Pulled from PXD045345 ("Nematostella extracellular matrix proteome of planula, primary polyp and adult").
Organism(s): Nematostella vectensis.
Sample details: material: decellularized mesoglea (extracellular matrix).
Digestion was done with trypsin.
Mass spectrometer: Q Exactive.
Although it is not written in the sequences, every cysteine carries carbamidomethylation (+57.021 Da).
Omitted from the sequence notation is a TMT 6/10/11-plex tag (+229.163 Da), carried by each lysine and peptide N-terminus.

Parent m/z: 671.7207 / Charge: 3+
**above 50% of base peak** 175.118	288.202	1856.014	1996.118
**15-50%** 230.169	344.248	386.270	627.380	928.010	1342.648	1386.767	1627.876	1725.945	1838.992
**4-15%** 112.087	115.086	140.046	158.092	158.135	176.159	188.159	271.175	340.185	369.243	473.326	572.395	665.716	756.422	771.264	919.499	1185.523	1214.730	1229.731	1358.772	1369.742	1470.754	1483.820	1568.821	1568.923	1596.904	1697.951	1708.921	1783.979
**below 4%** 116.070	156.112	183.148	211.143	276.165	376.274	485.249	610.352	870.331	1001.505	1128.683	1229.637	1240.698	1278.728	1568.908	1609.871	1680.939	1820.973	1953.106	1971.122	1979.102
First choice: RPSSNKEEPIEIR
Est. probability: 99%
Modifications: only the fixed ones
Chemical formula: C81[13C]8H151N23[15N]2O27
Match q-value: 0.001
Protein's organism: Nematostella vectensis
Neutral mass: 2012.140 Da
Marked peaks:
imm. R-NH3	112.087
y1-NH3	158.092
y1	175.118
PI-CO internal	183.148
PI internal	211.143
cleaved tag	230.169
y2-NH3	271.175
y2	288.202
EPI internal	340.185
b1	386.270
y5-NH3	610.352
y5	627.380
parent-H2O^3+	665.716
y6	756.422
b6	1128.683
b7-NH3	1240.698
a8	1358.772
b8-NH3	1369.742
b8	1386.767
b9	1483.820
a10	1568.908
b10	1596.904
y12-H2O	1609.871
y12	1627.876
a11	1697.951
b11-NH3	1708.921
b11	1725.945